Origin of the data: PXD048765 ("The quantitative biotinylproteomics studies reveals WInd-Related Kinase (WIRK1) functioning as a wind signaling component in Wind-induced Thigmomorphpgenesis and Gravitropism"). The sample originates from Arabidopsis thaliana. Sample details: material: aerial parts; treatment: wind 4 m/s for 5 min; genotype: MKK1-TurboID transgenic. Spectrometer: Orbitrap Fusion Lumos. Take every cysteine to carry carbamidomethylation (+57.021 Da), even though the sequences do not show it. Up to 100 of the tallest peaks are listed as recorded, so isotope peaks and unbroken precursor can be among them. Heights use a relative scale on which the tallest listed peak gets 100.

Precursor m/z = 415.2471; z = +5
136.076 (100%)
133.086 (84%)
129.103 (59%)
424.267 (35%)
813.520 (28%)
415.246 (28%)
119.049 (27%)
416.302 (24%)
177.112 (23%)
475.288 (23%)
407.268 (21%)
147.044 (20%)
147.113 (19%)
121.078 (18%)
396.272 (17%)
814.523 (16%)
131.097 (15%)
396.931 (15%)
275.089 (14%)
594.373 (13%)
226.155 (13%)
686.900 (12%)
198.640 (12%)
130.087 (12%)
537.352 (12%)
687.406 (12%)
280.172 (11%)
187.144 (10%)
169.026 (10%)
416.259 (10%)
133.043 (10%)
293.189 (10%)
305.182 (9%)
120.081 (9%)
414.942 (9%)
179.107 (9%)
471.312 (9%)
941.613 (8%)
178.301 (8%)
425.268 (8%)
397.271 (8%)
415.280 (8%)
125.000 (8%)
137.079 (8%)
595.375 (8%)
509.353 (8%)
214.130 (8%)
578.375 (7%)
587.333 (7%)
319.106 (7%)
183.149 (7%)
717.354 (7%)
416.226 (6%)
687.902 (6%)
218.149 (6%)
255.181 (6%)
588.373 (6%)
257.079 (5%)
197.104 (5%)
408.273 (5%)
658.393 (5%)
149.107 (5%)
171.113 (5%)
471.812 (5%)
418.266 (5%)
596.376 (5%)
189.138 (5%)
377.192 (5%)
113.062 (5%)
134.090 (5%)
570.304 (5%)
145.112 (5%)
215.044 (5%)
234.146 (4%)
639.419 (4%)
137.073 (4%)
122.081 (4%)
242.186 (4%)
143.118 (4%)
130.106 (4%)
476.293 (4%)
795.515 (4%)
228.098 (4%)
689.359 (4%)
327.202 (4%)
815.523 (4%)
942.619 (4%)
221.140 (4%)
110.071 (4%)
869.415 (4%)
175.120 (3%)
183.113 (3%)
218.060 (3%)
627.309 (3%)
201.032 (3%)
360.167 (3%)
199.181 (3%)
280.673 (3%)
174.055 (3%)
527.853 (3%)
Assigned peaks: 147.113 [y(1)+] | 218.149 [y(2)+] | 305.182 [y(3)+] | 418.266 [y(4)+] | 475.288 [y(5)+] | 588.373 [y(6)+] | 813.520 [y(8)+] | 407.268 [y(8)++] | 941.613 [y(9)+] | 471.312 [y(9)++] | 527.853 [y(10)++] | 578.375 [y(11)++] | 658.393 [y(12)++] | 686.900 [y(13)++] | 377.192 [b(3)+] | 587.333 [b(5)+] | 129.103 [y(1)-H2O+] | 130.087 [y(1)-NH3+] | 795.515 [y(8)-H2O+] | 360.167 [b(3)-NH3+] | 570.304 [b(5)-NH3+] | 415.246 [precursor^5] | 319.106 [GCT internal] | 424.267 [GRPL internal] | 509.353 [PKLGL internal] | 596.376 [PKLGLS internal] | 133.043 [C(cam) immonium] | 136.076 [Y immonium] | 130.106 [y(1)-H2O+ iso1] | 137.079 [Y immonium iso1] | 425.268 [GRPL internal iso1] | 471.812 [y(9)++ iso1] | 476.293 [y(5)+ iso1] | 687.406 [y(13)++ iso1] | 687.902 [y(13)++ iso2] | 814.523 [y(8)+ iso1] | 815.523 [y(8)+ iso2] | 942.619 [y(9)+ iso1]
Peptide call: YGRPLLGCTIKPKLGLSAK (99%)
Mods: only the fixed ones
Molecular formula: C94H162N26O24S
Calculated monoisotopic mass: 2071.1976 Da
Precursor error: +0.7 ppm
Explained intensity: 47%
Cleavages seen: 14 of 18
Organism: Arabidopsis thaliana
Precursor neutral mass: 2071.199 Da